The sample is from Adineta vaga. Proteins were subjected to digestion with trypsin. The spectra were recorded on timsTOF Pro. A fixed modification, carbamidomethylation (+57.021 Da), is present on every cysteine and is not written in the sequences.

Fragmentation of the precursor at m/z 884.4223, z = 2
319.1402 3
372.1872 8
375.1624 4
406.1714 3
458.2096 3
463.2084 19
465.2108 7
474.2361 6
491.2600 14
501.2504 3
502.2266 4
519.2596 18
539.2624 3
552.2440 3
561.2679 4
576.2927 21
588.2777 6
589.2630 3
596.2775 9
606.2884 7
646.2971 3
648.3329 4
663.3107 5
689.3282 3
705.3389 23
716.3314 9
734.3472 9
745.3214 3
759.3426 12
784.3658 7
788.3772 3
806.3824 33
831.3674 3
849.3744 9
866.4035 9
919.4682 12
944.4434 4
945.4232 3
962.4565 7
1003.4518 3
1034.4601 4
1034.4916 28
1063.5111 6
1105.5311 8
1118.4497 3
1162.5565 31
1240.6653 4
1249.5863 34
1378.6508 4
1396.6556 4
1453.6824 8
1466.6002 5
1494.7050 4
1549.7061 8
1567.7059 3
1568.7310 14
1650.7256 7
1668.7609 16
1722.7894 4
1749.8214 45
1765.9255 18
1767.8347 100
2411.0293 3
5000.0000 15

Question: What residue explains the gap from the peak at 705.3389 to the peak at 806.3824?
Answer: With a residue mass of 101.0477, threonine (T) matches the gap of 101.0435.

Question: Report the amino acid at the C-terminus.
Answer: Arginine [R].

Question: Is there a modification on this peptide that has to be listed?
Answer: No, none to report.

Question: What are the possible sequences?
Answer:
1) VTNGFSGADLTEICQR (confidence 0.99)

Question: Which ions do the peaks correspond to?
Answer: internal NGF (319.1402), b4 (372.1872), internal NGFS (406.1714), y3 (463.2084), a5 (491.2600), b5-18 (501.2504), b5-17 (502.2266), b5 (519.2596), y4 (576.2927), b6-18 (588.2777), b6-17 (589.2630), b6 (606.2884), b7 (663.3107), y5 (705.3389), b8-18 (716.3314), b8 (734.3472), y14(2+) (784.3658), y6-18 (788.3772), y6 (806.3824), b9-18 (831.3674), b9 (849.3744), y7 (919.4682), b10-18 (944.4434), b10-17 (945.4232), b10 (962.4565), y8 (1034.4916), b11 (1063.5111), y9 (1105.5311), y10 (1162.5565), y11 (1249.5863), y12-18 (1378.6508), y12 (1396.6556), y13 (1453.6824), y14-18 (1549.7061), y14 (1567.7059), y15 (1668.7609), precursor (1767.8347)

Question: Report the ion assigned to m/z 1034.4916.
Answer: The ion observed at m/z 1034.4916 is y8. It represents the last 8 residues (DLTEICQR), charge 1+.

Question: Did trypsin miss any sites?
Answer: No.